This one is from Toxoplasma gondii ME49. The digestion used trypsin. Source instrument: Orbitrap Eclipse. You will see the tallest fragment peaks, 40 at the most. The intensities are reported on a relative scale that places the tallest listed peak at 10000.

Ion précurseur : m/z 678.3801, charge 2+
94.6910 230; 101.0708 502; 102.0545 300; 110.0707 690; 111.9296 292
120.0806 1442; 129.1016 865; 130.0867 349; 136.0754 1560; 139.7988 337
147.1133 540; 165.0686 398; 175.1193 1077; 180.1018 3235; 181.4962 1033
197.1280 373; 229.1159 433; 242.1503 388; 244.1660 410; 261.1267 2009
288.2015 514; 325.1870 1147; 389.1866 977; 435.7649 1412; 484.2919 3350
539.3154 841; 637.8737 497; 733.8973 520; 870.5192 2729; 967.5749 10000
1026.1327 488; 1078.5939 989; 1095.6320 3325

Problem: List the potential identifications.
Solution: LM[Oxidation]QPPWLSVLR
Match confidence: 0.99
Runners-up: none found

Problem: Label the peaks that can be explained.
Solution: immonium Q (101.0708), y1 (175.1193), b2-64 (197.1280), b2 (261.1267), y2 (288.2015), b3-64 (325.1870), b3 (389.1866), y7^2 (435.7649), y8^2 (484.2919), y9-18^2 (539.3154), y7 (870.5192), y8 (967.5749), y9 (1095.6320)

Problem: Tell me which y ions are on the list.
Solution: y1, y2, y7, y8 and y9.

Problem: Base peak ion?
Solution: Ion: y8. m/z: 967.5749. Corresponds to the last 8 residues (PPWLSVLR), charge 1+.